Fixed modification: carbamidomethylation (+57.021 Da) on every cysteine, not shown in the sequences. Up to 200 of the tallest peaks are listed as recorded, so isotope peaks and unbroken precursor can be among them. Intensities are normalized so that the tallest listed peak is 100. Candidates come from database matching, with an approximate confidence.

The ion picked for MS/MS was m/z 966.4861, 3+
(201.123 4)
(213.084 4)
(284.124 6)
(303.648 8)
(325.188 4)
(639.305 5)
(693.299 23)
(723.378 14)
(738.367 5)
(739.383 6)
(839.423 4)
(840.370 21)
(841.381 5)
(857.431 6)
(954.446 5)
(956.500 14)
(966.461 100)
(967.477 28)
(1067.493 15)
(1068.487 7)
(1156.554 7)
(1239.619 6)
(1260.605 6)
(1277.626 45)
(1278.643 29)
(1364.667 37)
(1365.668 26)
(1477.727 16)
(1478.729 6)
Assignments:
mz,ion
693.299,y7
840.370,y8
1067.493,y10
1277.626,y12
1364.667,y13
1477.727,y14
739.383,y14++
857.431,b8
956.500,b9
1260.605,y12-NH3
639.305,b6-H2O
738.367,b7-H2O
839.423,b8-H2O
1239.619,b12-H2O
201.123,VT internal
325.188,PIN internal
841.381,y8 isotope
1365.668,y13 isotope
1478.729,y14 isotope
Top candidate: ENKGDLVTVAETYISPINLFSGTEN[Deamidated]GK
Conf.: 0.80
Lower-ranked matches: something else, 0.20

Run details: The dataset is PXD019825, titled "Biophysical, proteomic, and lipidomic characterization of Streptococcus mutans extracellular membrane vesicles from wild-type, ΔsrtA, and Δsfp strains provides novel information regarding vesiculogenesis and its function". Sampled organism(s): Streptococcus mutans serotype C. Recorded for this sample: material: cytoplasmic membrane; medium: Terleckyj defined medium; genotype: sfp deletion. Protein cleavage by trypsin. The instrument used was Q Exactive HF.